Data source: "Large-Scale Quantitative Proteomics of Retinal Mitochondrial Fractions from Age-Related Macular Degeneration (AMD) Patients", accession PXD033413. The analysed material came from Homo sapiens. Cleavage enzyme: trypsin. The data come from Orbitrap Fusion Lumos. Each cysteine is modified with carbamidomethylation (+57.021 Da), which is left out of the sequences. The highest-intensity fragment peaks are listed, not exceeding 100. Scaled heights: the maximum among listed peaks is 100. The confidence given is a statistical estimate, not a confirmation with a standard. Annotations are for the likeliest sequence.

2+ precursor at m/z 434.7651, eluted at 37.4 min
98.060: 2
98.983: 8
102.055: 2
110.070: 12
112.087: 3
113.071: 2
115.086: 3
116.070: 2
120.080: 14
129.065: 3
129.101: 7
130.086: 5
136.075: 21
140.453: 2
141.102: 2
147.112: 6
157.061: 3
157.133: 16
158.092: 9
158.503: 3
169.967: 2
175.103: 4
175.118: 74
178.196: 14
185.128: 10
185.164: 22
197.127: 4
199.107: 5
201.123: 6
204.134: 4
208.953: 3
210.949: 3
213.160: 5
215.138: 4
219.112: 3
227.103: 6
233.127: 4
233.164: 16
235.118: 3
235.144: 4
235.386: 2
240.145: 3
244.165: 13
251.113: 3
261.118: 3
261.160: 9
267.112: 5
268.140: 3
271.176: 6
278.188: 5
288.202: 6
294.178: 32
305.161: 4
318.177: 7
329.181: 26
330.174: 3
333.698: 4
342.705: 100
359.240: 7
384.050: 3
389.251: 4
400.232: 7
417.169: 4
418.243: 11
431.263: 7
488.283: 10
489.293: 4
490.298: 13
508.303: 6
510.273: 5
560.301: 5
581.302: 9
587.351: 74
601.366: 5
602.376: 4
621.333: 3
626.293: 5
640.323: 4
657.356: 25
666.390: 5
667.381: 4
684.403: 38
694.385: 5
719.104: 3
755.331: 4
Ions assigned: y1 at 175.118, y2 at 288.202, y3 at 389.251, y4 at 490.298, y5 at 587.351, y5 2+ at 294.178, y6 at 684.403, y6 2+ at 342.705, b2 at 185.128, y1-NH3 at 158.092, y2-NH3 at 271.176, y6-H2O at 666.390, y6-NH3 at 667.381, y6-H2O 2+ at 333.698, a2 at 157.133, internal TI-H2O at 197.127, internal PT at 199.107, internal TI at 215.138, Imm-R-NH3 at 112.087
Top hit: LAPPTTIR
Chance of being right: 99%
Runners-up: n/a
Elemental formula: C39H69N11O11 | Calculated monoisotopic mass: 867.5178 Da | Bond coverage: 6 of 7 | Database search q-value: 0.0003 | Protein's organism: Homo sapiens | Precursor neutral mass: 867.516 Da | Order not shown by the fragments: L1-A2